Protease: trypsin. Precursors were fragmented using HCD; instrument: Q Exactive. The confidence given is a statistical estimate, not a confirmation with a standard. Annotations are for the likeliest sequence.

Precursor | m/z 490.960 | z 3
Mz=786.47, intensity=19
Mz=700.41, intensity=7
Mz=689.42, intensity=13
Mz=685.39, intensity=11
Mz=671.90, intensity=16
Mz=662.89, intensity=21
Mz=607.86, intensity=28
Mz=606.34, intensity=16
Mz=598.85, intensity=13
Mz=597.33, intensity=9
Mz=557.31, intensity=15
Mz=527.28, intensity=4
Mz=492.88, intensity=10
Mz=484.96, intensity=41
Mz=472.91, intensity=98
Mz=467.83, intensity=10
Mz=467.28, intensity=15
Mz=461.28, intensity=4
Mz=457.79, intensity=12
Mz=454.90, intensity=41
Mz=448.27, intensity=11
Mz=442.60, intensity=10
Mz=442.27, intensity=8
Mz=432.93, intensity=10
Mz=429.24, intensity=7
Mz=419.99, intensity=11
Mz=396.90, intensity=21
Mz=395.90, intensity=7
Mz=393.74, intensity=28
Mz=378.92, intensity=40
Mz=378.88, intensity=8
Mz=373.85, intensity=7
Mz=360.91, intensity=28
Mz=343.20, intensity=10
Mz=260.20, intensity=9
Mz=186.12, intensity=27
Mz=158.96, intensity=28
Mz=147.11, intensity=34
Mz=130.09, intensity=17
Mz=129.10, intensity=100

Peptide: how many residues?
It contains 14 residues.

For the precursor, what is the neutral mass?
1469.858 Da, obtained as 3 × (m/z − 1.00728).

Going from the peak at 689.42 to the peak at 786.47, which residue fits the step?
A gap of 97.05 fits proline (P), residue mass 97.05.

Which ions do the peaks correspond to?
147.11 → y1 +K
260.20 → y2 +L
689.42 → y6
786.47 → y7 +P
393.74 → y7++
457.79 → y8++ +K
607.86 → y11++ +GKD
448.27 → y12+++ +K
557.31 → b6
685.39 → b7 +K
343.20 → b7++
606.34 → b12++
662.89 → b13++ +L
129.10 → y1-H2O
130.09 → y1-NH3
598.85 → y11-H2O++
597.33 → b12-H2O++
484.96 → prec-H2O+++
429.24 → int(KGKD)
527.28 → int(PSDKV)

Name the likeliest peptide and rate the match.
AGKGKDKPSDKVLK
Certainty: confident
Could also be: none